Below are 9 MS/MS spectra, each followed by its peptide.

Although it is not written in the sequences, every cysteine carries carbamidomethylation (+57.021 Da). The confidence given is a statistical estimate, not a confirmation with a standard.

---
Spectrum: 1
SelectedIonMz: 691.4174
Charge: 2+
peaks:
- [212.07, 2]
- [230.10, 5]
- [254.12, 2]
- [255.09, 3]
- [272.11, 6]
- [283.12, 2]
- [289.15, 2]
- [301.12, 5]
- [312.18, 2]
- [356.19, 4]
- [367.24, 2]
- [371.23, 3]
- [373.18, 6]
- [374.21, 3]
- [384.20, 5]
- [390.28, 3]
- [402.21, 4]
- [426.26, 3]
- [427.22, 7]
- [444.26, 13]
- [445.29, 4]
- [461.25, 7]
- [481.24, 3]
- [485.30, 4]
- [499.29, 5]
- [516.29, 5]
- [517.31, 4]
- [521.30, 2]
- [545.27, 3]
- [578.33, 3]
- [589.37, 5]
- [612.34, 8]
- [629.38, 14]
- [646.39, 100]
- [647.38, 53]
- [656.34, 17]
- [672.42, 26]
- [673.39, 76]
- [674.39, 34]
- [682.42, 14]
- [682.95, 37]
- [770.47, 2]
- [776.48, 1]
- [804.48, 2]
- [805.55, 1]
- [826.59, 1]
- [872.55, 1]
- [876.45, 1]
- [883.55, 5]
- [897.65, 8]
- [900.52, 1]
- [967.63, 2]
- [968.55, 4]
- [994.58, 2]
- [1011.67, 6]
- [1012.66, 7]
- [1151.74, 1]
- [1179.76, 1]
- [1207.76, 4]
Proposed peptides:
* NVRDALTIKPVR - 90%
What each peak is: precursor-H2O 2+ = 682.42; y5 = 612.34; y8 = 897.65; y9 = 1012.66; b9 = 1011.67; y4 = 499.29; b8 = 883.55; b4 = 485.30; b11 = 1207.76; y3 = 371.23; b7 = 770.47

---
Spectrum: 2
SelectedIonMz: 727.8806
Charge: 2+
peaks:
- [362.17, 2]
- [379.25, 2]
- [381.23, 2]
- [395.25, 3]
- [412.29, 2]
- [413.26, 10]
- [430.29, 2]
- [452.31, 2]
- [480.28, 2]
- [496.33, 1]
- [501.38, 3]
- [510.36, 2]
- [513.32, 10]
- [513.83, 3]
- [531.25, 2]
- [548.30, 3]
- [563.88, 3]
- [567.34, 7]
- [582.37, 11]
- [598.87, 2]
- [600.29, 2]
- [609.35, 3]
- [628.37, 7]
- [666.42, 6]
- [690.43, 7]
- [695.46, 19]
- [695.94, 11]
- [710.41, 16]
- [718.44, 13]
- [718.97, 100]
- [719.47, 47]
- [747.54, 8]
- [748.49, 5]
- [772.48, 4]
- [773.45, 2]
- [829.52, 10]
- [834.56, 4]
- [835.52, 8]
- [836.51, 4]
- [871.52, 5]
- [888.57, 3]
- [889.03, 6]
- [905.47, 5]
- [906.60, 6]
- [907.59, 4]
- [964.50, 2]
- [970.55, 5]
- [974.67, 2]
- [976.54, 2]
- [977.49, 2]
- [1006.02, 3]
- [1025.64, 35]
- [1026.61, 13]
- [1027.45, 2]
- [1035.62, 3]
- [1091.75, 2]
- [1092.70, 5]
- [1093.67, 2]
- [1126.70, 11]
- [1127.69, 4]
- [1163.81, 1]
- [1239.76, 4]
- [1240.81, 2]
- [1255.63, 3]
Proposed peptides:
* QSITPVYVADYAK - 99%
What each peak is: precursor-H2O 2+ = 718.97; y9 = 1025.64; y9 M+1 = 1026.61; y10 = 1126.70; b4-NH3 = 413.26; y9 2+ = 513.32; y7 = 829.52; y5 = 567.34; y6 = 666.42; b8-NH3 = 871.52; b7-NH3 = 772.48; y11 = 1239.76; y10 M+1 = 1127.69; b6-NH3 = 609.35; y10 2+ = 563.88; b8 = 888.57; b7-NH3 M+1 = 773.45; y11 M+1 = 1240.81; b4-H2O = 412.29; b4 = 430.29; b5-NH3 = 510.36; y4 = 496.33

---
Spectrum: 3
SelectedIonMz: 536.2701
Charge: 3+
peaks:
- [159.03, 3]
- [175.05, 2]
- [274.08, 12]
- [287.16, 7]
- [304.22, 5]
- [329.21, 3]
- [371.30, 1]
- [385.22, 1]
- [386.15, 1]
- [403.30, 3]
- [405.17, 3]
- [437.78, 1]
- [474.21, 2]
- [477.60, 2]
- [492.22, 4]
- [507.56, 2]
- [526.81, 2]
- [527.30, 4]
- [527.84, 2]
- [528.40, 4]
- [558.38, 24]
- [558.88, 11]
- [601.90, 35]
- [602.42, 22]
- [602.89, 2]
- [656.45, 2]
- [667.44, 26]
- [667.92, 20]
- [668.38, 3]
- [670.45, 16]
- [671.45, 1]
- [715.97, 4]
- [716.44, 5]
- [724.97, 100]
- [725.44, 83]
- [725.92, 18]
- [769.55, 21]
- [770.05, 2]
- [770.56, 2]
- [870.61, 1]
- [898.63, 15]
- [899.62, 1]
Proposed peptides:
* SADMSGALATIGSGGRR - 90%
What each peak is: y15 2+ = 724.97; y13 2+ = 601.90; y14 2+ = 667.44; y12 2+ = 558.38; b3 = 274.08; y15-H2O 2+ = 715.97; b5 = 492.22; b2 = 159.03; b4 = 405.17

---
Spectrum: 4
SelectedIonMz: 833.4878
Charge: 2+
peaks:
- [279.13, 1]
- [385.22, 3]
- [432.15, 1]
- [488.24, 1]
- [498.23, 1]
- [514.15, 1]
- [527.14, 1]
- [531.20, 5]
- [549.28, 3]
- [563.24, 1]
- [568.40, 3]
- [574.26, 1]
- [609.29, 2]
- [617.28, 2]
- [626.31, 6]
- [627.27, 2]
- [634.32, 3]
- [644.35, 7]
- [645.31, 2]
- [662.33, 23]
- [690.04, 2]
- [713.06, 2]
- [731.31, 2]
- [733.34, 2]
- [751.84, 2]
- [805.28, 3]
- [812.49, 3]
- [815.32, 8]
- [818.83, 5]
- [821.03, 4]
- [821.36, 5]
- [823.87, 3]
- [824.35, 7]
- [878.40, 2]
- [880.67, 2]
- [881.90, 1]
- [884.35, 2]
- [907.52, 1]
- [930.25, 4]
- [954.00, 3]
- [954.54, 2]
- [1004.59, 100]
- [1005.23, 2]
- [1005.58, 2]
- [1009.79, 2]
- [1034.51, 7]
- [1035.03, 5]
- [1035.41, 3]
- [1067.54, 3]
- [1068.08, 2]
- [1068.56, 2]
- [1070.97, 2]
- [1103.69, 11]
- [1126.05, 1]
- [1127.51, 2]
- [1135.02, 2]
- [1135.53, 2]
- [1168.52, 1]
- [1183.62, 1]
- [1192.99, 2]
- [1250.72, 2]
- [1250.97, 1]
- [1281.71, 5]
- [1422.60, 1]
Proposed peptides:
* LSSQFVPAPGLALPIR - 99%
What each peak is: y10 = 1004.59; b6 = 662.33; y11 = 1103.69; b6-H2O = 644.35; b13 = 1281.71; a6 = 634.32; b8-H2O = 812.49; y3 = 385.22; y12 = 1250.72; y14 2+ = 733.34

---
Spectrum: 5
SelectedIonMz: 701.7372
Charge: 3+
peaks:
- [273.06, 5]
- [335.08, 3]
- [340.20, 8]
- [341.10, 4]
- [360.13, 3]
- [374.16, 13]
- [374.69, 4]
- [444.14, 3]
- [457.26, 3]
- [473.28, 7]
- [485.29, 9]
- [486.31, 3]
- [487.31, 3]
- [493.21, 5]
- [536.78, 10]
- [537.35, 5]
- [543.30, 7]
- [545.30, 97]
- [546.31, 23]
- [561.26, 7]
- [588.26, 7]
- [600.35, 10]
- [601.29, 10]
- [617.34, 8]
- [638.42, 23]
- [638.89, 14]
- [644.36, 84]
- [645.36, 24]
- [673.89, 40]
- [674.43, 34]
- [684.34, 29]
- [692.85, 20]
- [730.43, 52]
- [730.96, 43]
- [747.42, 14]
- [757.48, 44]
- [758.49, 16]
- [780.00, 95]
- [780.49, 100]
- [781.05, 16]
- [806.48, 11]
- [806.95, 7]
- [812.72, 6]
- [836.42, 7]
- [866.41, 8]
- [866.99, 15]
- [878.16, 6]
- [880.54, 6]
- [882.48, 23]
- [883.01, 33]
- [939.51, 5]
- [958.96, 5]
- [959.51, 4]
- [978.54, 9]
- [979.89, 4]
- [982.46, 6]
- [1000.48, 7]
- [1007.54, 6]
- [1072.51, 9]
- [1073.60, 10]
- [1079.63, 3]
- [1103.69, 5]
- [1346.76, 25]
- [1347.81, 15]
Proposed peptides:
* LLIPNPALSLADGAIVPWSR - 90%
What each peak is: y4 = 545.30; b16 2+ = 780.00; y5 = 644.36; b15 2+ = 730.43; y6 = 757.48; b14 2+ = 673.89; y13-NH3 2+ or y13-H2O 2+ = 684.34; b14 = 1346.76; y5 M+1 = 645.36; y17 2+ = 882.48; y4 M+1 = 546.31; b13 2+ = 638.42; y13 2+ = 692.85; y6 M+1 = 758.49; b14 M+1 = 1347.81; b3 = 340.20; y9 = 1000.48; y9-H2O = 982.46; b11 = 1103.69

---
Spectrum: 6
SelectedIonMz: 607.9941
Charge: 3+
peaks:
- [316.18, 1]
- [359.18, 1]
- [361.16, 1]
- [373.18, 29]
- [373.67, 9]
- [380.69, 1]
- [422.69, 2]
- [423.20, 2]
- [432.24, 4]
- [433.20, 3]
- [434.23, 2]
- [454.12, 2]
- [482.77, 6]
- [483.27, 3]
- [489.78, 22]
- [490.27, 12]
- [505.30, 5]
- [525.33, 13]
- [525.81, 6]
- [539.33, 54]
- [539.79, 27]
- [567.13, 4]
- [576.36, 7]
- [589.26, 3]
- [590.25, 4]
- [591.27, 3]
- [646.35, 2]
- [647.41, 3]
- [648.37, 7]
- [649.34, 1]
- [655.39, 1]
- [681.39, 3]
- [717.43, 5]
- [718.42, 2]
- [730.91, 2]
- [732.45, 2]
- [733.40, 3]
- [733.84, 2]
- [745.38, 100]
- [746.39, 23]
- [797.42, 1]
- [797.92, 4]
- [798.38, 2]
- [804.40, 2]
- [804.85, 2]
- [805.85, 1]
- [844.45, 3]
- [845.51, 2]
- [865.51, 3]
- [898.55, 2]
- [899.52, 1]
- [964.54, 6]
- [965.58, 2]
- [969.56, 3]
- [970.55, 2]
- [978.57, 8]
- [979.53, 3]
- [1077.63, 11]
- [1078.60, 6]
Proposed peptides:
* LAGHLPFEIVPGEGMVR - 90%
What each peak is: y7 = 745.38; b10 2+ = 539.33; y7 2+ = 373.18; y7 M+1 = 746.39; b9 2+ = 489.78; b10 = 1077.63; b9 = 978.57; y6 = 648.37; b10 M+1 = 1078.60; b9 M+1 = 979.53; b6 = 589.26; b8 = 865.51; y8 = 844.45; y8 2+ = 422.69; y6 M+1 = 649.34

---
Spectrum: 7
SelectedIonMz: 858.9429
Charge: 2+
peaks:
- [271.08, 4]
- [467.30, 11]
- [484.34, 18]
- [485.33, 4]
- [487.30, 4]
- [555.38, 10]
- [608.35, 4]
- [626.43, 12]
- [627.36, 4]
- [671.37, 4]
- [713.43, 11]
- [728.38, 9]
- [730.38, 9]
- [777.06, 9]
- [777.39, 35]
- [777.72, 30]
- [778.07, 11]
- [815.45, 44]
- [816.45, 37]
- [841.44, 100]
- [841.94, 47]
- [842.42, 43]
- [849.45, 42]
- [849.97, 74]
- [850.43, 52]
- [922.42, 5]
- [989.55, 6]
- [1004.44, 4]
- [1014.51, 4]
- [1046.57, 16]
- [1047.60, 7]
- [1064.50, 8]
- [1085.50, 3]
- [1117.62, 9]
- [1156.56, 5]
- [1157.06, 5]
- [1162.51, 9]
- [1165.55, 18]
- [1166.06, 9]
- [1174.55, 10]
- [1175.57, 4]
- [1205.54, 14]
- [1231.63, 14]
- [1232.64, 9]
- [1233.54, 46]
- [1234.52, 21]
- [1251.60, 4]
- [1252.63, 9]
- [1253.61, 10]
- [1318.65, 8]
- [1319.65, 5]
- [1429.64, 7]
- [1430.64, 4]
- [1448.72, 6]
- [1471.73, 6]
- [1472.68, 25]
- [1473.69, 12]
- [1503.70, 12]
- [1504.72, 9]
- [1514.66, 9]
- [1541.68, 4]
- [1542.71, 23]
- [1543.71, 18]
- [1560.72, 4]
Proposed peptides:
* GRGQSGGAGEFSAAPVIR - 98%
What each peak is: precursor-H2O 2+ = 849.97; b14 = 1233.54; b17 = 1542.71; b14 M+1 = 1234.52; y4 = 484.34; b17 M+1 = 1543.71; y10 = 1046.57; y13 = 1231.63; a14 = 1205.54; y16 = 1503.70; y6 = 626.43; y4-NH3 = 467.30; y7 = 713.43; y5 = 555.38; y12 = 1174.55; y16 M+1 = 1504.72; b9 = 728.38; b13 = 1162.51; y11 = 1117.62; y13 M+1 = 1232.64; y14 = 1318.65; y10 M+1 = 1047.60; b16 = 1429.64; y9 = 989.55; y12-H2O = 1156.56; y14 M+1 = 1319.65; b8 = 671.37; y12 M+1 = 1175.57; y6 M+1 = 627.36; y4 M+1 = 485.33; b16 M+1 = 1430.64; b11 = 1004.44; y6-H2O = 608.35

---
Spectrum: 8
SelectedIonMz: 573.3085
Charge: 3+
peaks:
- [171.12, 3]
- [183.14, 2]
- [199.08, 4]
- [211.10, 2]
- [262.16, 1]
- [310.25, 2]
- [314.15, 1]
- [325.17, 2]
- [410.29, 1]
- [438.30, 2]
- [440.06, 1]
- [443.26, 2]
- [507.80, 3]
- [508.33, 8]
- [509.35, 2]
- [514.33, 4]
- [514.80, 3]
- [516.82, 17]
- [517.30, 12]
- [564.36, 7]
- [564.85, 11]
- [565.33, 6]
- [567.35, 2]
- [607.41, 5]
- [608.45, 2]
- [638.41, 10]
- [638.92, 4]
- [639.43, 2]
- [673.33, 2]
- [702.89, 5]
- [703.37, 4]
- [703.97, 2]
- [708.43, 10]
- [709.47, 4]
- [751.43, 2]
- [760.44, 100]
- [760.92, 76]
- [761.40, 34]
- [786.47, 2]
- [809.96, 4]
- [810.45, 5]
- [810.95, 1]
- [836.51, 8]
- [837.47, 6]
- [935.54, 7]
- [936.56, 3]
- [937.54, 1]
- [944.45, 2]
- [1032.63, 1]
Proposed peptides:
* VVDEFTGALPESAVRK - 90%
What each peak is: y14 2+ = 760.44; y11 2+ = 564.85; b14 2+ = 708.43; y12 2+ = 638.41; y13 2+ = 702.89; y15 2+ = 809.96; y10 2+ = 514.33; b2 = 199.08; a2 = 171.12; y14-H2O 2+ = 751.43

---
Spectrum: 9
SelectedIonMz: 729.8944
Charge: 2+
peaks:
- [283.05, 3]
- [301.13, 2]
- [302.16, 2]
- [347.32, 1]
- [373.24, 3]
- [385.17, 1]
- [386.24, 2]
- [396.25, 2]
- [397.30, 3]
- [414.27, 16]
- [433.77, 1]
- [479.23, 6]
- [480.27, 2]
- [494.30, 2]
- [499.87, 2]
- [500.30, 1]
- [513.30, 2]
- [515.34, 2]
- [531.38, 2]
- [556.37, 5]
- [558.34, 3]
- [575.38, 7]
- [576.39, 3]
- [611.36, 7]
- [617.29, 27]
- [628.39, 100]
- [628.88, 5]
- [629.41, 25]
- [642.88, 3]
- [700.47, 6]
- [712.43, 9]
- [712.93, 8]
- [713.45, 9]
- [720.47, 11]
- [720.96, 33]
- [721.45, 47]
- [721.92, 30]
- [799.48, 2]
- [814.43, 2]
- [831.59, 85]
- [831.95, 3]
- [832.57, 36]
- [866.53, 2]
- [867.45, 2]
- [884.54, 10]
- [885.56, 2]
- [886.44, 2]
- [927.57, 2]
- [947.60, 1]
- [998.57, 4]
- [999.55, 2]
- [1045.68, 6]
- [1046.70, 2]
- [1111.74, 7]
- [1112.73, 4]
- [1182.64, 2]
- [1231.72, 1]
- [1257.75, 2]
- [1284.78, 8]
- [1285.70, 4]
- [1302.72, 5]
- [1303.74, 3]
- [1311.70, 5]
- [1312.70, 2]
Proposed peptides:
* RAGEVDKQPGFVR - 99%
What each peak is: b6 = 628.39; y7 = 831.59; precursor-H2O 2+ = 720.96; b4 = 414.27; b8 = 884.54; b12 = 1284.78; y5 = 575.38; b6-NH3 = 611.36; y9 = 1045.68; y12 = 1302.72; b4-NH3 = 397.30; y5 M+1 = 576.39; y12 M+1 = 1303.74; y5-NH3 = 558.34; b8-H2O = 866.53; a4 = 386.24; b8 M+1 = 885.56; y9 M+1 = 1046.70; b5 = 513.30; b4-H2O = 396.25

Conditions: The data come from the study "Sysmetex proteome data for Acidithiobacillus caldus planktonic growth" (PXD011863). The sample originates from Acidithiobacillus caldus. Digestion was done with trypsin. What were the spectra measured on? LTQ Orbitrap Elite. Low-resolution MS/MS; allow 0.5 m/z on fragment masses.